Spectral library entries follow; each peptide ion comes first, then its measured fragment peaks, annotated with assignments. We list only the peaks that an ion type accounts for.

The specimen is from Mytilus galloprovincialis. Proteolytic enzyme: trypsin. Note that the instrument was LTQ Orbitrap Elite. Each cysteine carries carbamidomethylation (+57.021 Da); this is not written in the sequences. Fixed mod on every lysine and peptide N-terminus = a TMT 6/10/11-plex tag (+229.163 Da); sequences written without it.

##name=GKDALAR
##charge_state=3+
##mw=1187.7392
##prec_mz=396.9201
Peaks
{112.087, 5}(R-NH3 immonium) {158.092, 20}(y1-NH3)
{175.119, 78}(y1) {229.129, 15}(y2-NH3)
{230.170, 72}(tag ion) {246.156, 8}(y2)
{287.191, 3}(b1) {359.239, 7}(y3)
{430.277, 57}(y4) {528.274, 3}(y5-NH3)
{545.302, 10}(y5) {759.475, 100}(b3)
{802.516, 9}(a4) {830.508, 59}(b4)
{915.601, 31}(a5) {943.593, 16}(b5)
{1188.739, 28}(precursor)
How sure: 99%

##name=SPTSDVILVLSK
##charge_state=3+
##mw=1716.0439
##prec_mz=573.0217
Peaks
{230.170, 30}(tag ion) {376.276, 18}(y1)
{463.309, 25}(y2) {576.392, 16}(y3)
{675.457, 13}(y4) {717.361, 100}(b5)
{788.435, 11}(a6) {816.429, 75}(b6)
{929.515, 40}(b7)
How sure: 99%